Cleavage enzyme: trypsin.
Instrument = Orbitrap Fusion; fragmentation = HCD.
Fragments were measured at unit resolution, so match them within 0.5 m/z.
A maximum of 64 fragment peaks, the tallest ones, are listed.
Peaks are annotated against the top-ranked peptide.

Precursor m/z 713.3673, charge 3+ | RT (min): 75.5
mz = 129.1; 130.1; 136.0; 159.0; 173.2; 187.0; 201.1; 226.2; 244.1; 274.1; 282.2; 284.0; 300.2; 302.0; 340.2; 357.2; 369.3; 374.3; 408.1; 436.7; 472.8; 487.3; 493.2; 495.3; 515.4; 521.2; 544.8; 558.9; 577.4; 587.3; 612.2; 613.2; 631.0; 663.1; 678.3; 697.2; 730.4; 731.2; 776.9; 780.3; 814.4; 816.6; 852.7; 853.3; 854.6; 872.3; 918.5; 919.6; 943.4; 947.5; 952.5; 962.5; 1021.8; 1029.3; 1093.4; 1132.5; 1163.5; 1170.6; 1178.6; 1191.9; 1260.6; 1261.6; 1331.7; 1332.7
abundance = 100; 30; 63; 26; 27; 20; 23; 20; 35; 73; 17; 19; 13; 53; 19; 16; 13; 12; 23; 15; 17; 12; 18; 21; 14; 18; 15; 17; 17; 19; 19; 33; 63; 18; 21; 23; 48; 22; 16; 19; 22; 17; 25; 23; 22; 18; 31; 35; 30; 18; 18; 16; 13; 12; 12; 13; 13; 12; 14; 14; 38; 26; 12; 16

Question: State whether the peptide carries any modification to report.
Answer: Modifications to report: none.

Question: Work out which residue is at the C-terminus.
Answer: Lysine (K).

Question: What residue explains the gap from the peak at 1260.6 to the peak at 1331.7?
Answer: The gap is 71.1, which matches alanine (A), residue mass 71.0.

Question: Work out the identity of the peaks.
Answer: y1-H2O 129.1, a2 274.1, imm. Y 136.0, y11^2 631.0, b2 302.0, y13^2 730.4, y11 1260.6, y16^3 613.2, y8-H2O 943.4, imm. W 159.0, y11 M+1 1261.6, y7 814.4, b14^2 854.6, y2-NH3 187.0, y5 587.3, y14^2 780.3, b2-H2O 284.0, b11^2 663.1, y15^3 558.9, y3-NH3 300.2, y10 1163.5, y12 1331.7

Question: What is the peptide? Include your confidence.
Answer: DWYDVKAPAMFNIRNLGK
Estimated confidence: 0.99
Also possible: nothing close

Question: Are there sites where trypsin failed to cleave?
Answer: Yes: after K6 and R14 (2 in all).